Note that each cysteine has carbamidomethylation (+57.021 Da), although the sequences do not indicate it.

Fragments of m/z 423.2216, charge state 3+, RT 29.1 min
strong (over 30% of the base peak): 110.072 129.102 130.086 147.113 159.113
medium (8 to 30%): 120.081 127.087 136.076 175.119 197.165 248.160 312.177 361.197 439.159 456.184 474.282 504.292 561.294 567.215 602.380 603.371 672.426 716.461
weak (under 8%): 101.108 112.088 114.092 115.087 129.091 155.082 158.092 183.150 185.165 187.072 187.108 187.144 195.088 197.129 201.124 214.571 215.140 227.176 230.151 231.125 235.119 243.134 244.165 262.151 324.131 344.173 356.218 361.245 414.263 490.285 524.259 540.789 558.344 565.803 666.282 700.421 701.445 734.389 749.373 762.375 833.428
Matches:
#1 HGEDQVKIWR	99%
Modified residues: none
Error: -3.1 ppm
Share of listed intensity explained: 29%
Bonds covered: 9 of 9
Neutral mass: 1266.643 Da
Ions assigned:
imm. H	110.072
y1	175.119
y3	474.282
y4	602.380
b5	567.215
b4	439.159
y2	361.197
b2	195.088
y9 2+	565.803
y2-NH3	344.173
imm. K	101.108
imm. R-NH3	112.088
b6	666.282
y1-NH3	158.092
y5	701.445
b3	324.131

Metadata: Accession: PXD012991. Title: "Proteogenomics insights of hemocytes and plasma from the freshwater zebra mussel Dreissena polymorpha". Taxonomy: Dreissena polymorpha. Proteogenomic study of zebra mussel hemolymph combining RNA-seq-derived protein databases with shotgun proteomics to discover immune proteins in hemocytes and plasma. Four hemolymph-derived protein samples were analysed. Proteins were digested with trypsin. Spectra were acquired on Q Exactive.